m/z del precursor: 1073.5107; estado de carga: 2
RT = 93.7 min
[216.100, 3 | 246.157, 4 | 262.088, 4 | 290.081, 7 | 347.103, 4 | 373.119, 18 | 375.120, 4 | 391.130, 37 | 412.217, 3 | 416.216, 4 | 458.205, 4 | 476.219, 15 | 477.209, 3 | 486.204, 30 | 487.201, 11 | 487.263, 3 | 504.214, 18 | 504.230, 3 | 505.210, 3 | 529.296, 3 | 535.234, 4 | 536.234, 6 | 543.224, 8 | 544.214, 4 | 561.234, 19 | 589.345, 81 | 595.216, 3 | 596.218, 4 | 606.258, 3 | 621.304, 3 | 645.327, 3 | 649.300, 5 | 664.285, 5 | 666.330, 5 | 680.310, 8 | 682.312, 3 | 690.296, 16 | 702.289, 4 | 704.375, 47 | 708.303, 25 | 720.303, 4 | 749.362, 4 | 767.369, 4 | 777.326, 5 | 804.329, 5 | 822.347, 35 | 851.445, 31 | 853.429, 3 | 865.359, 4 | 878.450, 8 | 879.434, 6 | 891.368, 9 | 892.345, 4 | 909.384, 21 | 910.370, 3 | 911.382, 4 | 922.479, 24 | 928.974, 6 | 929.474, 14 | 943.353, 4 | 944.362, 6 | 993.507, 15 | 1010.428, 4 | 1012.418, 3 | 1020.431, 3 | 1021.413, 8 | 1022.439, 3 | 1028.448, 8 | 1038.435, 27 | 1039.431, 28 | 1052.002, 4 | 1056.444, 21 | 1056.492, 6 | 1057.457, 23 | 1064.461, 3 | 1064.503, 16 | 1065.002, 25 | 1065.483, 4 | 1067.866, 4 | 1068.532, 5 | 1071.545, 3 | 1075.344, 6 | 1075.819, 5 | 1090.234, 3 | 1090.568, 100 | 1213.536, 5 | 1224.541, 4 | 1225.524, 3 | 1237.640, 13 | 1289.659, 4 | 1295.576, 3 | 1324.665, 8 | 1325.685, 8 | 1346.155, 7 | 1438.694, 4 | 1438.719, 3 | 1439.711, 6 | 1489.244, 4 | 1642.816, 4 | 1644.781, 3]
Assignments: y2 +AR (246.157); y5 +PFV (589.345); y6 +D (704.375); y7 +F (851.445); y8 +A (922.479); y10 +PA (1090.568); y11 +F (1237.640); y12 +S (1324.665); y13 +N (1438.719); y15 +GF (1642.816); y16++ +I (878.450); y17++ +T (928.974); b2 +C(+57.02)E (290.081); b3 +T (391.130); b4 +I (504.214); b5 +G (561.234); b6 +F (708.303); b7 +N (822.347); b8 +S (909.384); b9 +F (1056.444); b11 +PA (1224.541); b12 +A (1295.576); b3-H2O (373.119); b4-H2O (486.204); b5-H2O (543.224); b6-H2O (690.296); b7-H2O (804.329); b8-H2O (891.368); b8-NH3 (892.345); b9-H2O (1038.435); b9-NH3 (1039.431); a2 (262.088); a4 (476.219); a6 (680.310); a9 (1028.448); precursor-H2O++ (1064.503); precursor-NH3++ (1065.002)
Candidate: C(+57.02)ETIGFNSFPAAFDPFVAR
How sure: very strong, 99%
Not ruled out: none
Calculated mass: 2144.9990 Da | Error: +3.7 ppm | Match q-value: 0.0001 | Protein match: Transcriptional initiation protein Tat (EDS130_LOCUS44574, A0A815V7I5) | Measured neutral mass: 2145.007 Da

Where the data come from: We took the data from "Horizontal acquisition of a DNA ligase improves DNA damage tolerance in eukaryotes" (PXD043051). Organism: Adineta vaga. The sample: material: whole animal soluble protein extract. Protease: trypsin. The instrument was timsTOF Pro.